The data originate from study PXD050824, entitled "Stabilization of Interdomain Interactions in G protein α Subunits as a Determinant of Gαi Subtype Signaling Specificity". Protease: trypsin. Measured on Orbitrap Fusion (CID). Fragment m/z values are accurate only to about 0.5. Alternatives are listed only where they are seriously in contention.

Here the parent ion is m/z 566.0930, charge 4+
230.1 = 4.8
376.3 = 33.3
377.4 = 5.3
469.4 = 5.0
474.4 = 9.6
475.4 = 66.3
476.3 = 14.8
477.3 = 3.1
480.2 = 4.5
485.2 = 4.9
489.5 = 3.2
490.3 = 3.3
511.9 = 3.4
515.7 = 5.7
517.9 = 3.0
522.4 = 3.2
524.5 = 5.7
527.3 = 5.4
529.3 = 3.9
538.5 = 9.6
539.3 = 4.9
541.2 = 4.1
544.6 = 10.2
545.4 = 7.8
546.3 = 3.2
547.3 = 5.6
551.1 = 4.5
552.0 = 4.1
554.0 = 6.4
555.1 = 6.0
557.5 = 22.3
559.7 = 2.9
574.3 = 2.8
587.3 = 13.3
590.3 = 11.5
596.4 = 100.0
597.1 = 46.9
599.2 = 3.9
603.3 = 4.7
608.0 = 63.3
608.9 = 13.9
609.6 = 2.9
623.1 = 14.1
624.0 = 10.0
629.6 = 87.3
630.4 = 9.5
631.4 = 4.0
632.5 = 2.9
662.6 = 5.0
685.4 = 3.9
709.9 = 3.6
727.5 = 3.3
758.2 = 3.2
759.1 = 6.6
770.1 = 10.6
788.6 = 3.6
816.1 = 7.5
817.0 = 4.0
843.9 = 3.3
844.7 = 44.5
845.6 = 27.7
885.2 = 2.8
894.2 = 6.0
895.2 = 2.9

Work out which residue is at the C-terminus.
Lysine, symbol K.

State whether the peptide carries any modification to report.
Yes, it bears a TMT 6/10/11-plex tag on the N-terminus, a TMT 6/10/11-plex tag on K1 and a TMT 6/10/11-plex tag on K15.

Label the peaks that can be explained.
475.4: y2
608.0: b7^2
844.7: b12^2
376.3: y1
557.5: y3-NH3
476.3: y2 13C
587.3: b1
524.5: y8^2
377.4: y1 13C
574.3: y3

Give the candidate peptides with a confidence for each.
(+229.16)-K(+229.16)AEVNTIPGFDGVVK(+229.16) - very high, 99%

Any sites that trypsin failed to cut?
The count is 1, after K1.

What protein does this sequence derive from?
Propionyl-CoA carboxylase alpha chain, mitochondrial (PCCA, P05165), residues 186 to 200.